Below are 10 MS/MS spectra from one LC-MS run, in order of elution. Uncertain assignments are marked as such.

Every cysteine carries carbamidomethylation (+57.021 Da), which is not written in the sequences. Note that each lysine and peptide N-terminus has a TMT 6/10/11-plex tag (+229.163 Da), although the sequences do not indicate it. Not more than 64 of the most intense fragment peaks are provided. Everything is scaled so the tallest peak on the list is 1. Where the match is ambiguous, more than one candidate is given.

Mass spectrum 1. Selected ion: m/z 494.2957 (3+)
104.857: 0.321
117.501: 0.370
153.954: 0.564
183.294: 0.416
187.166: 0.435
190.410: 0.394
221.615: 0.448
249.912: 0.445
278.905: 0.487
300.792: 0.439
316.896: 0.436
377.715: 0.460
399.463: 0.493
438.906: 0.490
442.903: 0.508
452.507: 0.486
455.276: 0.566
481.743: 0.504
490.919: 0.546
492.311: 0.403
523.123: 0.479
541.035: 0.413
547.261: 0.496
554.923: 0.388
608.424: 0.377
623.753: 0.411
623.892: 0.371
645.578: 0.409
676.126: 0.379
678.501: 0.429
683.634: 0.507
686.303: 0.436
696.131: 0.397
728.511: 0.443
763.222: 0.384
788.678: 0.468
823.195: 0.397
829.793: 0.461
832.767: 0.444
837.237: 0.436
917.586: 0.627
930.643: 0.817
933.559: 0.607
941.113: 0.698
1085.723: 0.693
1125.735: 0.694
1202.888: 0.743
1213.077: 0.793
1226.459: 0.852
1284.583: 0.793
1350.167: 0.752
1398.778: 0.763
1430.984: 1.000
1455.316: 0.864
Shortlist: unknown

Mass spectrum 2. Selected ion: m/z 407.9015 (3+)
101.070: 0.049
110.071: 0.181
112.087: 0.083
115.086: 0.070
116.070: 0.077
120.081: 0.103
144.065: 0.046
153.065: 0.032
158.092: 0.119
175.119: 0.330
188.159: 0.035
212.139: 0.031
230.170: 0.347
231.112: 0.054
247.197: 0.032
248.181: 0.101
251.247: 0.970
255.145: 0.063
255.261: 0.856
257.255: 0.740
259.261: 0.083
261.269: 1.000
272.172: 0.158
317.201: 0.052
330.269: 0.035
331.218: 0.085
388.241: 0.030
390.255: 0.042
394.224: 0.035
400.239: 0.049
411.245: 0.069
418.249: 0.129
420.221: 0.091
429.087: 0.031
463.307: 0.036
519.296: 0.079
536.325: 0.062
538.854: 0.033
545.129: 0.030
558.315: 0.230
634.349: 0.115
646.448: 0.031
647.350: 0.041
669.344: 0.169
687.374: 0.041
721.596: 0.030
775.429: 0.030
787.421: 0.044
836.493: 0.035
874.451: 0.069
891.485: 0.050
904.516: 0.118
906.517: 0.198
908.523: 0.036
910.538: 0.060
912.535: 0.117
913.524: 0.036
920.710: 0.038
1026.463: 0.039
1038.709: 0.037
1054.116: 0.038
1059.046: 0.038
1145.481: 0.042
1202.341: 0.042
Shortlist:
1. TSTQFRPR	95%
Modifications: only the fixed ones
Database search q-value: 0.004
Species: Mytilus galloprovincialis
Peak annotations: 175.12 y1, 272.17 y2, 891.49 y7, 331.22 b1, 418.25 b2, 519.30 b3, 647.35 b4, 158.09 y1-NH3, 255.15 y2-NH3, 411.25 y3-NH3, 558.32 y4-NH3, 787.42 y6-NH3, 874.45 y7-NH3, 400.24 b2-H2O, 390.26 a2, 101.07 imm. Q, 112.09 imm. R-NH3, 120.08 imm. F, 230.17 whole tag

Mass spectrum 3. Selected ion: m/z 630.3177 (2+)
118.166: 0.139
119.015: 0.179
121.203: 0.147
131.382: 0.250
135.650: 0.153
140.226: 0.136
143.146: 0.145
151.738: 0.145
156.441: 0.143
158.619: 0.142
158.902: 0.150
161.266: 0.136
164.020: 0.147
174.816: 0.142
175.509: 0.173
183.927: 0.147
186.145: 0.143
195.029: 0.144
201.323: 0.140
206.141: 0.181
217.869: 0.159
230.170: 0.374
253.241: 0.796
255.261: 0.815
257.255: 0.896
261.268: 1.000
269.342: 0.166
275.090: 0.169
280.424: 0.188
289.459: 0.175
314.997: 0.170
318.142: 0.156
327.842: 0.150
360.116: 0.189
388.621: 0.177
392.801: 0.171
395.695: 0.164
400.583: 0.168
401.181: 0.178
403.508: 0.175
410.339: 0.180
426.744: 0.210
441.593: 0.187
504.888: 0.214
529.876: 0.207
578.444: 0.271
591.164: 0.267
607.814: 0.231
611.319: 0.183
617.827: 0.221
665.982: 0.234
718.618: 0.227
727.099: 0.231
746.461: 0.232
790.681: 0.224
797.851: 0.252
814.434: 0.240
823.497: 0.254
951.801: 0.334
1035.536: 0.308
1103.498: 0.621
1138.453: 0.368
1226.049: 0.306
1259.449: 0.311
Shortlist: unknown

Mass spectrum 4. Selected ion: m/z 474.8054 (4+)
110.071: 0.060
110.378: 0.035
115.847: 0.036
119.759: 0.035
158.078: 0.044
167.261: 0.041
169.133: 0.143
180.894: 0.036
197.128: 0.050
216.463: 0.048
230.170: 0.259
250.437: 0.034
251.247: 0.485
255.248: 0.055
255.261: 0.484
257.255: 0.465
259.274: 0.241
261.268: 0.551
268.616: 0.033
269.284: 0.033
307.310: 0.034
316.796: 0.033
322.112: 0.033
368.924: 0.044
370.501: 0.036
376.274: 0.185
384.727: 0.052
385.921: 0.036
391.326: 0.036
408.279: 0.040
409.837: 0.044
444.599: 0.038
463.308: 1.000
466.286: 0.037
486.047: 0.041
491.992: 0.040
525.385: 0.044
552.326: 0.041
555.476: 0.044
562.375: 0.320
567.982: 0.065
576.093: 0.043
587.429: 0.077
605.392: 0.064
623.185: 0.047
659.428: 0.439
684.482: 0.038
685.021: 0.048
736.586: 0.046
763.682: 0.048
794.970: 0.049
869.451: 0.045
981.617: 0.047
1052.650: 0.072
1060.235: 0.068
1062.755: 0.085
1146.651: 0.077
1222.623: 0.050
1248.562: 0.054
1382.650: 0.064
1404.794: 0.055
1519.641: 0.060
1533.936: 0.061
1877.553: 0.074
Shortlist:
1. KPRPQTAPVSK	90%
Modifications: only the fixed ones
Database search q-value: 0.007
Species: Mytilus galloprovincialis
Peak annotations: 376.27 y1, 463.31 y2, 562.38 y3, 659.43 y4, 587.43 b1, 684.48 b2, 230.17 whole tag

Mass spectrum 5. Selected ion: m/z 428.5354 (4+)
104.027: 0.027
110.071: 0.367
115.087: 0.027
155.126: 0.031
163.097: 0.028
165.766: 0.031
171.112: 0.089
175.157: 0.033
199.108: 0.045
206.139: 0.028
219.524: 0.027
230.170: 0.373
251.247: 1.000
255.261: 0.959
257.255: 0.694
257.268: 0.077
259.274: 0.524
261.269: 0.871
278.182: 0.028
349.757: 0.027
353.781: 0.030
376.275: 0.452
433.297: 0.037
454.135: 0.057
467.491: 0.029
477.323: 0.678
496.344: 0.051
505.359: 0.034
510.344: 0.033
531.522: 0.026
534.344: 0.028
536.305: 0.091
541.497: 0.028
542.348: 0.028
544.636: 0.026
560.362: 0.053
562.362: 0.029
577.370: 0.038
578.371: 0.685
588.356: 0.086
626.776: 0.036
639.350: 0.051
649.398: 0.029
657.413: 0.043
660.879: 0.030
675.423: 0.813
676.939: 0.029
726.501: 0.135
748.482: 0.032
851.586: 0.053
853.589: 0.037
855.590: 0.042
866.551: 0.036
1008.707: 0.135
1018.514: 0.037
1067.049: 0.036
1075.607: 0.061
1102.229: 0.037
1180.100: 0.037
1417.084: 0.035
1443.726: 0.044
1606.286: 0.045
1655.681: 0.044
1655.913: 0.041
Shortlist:
1. KRPPVPTTK	85%
Modifications: only the fixed ones
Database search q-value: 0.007
Species: Mytilus galloprovincialis
Peak annotations: 376.28 y1, 477.32 y2, 578.37 y3, 675.42 y4, 560.36 y3-H2O, 657.41 y4-H2O, 726.50 b2-NH3, 510.34 b5-NH3++, 230.17 whole tag

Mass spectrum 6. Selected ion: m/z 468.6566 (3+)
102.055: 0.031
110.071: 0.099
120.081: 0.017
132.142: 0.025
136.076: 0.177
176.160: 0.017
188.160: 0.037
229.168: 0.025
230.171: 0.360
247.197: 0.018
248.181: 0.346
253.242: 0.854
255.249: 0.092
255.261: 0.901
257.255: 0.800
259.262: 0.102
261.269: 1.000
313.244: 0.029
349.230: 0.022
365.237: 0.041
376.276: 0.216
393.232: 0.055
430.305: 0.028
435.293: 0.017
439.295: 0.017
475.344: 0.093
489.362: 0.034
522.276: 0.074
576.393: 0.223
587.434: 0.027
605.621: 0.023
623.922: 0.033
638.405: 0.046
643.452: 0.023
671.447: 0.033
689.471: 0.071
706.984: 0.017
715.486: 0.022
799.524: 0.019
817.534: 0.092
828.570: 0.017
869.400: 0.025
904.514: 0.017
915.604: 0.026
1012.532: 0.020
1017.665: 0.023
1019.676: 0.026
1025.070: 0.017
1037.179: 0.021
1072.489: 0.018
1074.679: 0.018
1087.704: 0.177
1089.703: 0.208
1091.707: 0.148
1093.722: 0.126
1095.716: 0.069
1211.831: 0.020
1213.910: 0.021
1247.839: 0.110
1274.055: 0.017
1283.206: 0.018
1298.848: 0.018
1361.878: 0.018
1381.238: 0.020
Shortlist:
1. GKALSLK	45%
2. KGALSLK	5%
The peaks leave doubt about the order of one residue pair.
Peak annotations (top candidate): 376.28 y1, 489.36 y2, 576.39 y3, 689.47 y4, 715.49 b3, 828.57 b4, 915.60 b5, 230.17 whole tag

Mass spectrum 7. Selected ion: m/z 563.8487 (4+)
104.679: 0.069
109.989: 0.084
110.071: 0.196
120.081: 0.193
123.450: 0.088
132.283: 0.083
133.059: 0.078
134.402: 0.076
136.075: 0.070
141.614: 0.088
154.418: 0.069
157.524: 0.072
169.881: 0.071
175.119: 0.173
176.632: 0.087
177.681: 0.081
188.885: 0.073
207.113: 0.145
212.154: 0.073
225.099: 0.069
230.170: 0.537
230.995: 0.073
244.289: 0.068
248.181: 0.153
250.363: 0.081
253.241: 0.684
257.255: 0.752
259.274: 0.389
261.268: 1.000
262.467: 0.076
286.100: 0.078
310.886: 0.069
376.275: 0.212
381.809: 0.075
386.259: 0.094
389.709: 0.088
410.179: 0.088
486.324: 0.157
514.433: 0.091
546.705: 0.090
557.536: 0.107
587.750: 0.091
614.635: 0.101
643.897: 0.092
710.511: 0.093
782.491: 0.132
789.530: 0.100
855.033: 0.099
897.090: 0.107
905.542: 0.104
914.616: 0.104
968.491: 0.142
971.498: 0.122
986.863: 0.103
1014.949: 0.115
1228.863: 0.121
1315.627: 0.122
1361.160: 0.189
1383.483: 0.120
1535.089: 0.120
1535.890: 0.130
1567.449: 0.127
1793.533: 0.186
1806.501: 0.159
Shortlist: unidentified

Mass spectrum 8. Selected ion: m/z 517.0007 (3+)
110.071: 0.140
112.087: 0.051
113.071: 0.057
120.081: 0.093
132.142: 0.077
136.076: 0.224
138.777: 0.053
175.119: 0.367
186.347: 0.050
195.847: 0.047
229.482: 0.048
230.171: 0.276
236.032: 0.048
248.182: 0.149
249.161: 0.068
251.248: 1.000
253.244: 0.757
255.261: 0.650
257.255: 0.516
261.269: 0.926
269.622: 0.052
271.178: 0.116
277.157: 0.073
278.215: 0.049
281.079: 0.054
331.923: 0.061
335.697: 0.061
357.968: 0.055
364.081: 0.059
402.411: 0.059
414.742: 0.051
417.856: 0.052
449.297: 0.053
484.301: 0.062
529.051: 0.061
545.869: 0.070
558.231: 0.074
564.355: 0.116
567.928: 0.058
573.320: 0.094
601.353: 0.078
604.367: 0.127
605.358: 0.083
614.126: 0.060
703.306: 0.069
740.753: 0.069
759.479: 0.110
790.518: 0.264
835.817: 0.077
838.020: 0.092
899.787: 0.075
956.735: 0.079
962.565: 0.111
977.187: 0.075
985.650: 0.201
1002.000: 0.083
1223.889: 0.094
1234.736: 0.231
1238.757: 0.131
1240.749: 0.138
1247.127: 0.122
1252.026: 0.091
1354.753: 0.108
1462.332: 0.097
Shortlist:
1. KGDIIYLLR	50%
Peak annotations: 175.12 y1, 564.36 y4, 790.52 y6, 962.57 y8, 759.48 b3, 985.65 b5, 271.18 y2-NH3, 112.09 imm. R-NH3, 136.08 imm. Y, 230.17 whole tag

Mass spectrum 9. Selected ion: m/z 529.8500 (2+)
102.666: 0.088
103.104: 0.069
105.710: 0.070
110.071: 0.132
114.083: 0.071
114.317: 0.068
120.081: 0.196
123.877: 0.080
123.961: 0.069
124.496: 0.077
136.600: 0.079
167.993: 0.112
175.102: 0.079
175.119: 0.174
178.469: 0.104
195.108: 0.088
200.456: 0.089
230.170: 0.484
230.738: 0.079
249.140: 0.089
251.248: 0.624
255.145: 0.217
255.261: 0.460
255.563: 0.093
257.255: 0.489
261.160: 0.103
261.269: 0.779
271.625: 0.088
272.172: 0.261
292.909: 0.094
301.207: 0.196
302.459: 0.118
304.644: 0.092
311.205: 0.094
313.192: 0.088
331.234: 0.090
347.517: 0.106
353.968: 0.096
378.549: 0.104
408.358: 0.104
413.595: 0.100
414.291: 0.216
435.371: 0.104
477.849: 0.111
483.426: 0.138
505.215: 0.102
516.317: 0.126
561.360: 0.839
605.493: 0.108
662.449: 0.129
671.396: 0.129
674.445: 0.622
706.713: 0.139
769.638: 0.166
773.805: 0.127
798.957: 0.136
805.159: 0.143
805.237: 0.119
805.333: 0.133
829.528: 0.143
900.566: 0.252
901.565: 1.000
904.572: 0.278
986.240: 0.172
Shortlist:
1. ALFLIPR	70%
Peak annotations: 175.12 y1, 272.17 y2, 301.21 b1, 414.29 b2, 561.36 b3, 674.45 b4, 255.15 y2-NH3, 120.08 imm. F, 230.17 whole tag

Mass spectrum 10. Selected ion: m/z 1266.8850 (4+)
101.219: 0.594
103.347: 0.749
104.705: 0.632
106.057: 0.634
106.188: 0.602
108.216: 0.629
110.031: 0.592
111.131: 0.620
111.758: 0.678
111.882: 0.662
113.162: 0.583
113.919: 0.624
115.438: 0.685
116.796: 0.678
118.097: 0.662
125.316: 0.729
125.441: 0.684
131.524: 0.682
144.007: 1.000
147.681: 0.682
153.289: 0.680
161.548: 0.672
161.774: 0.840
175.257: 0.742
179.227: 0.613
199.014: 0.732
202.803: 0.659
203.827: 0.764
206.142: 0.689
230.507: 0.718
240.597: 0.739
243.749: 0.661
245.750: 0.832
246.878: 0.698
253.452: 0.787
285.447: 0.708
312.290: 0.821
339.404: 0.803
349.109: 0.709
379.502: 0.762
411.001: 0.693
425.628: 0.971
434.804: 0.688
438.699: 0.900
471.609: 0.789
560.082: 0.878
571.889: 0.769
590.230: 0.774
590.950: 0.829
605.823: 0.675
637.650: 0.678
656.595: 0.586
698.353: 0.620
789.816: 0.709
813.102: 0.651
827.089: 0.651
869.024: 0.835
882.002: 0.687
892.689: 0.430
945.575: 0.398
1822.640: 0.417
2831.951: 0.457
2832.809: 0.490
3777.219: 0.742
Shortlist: unknown

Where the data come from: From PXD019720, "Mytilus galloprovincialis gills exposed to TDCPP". This sample is of Mytilus galloprovincialis origin. The sample: run type: fraction series; material: gills; mixed conditions: control, solvent control (acetone) and TDCPP 10 µg/L at 7 and 28 days; extract: high pH reversed-phase peptide fraction; fraction: fraction 8. Digestion: trypsin. Spectra were acquired on LTQ Orbitrap Elite.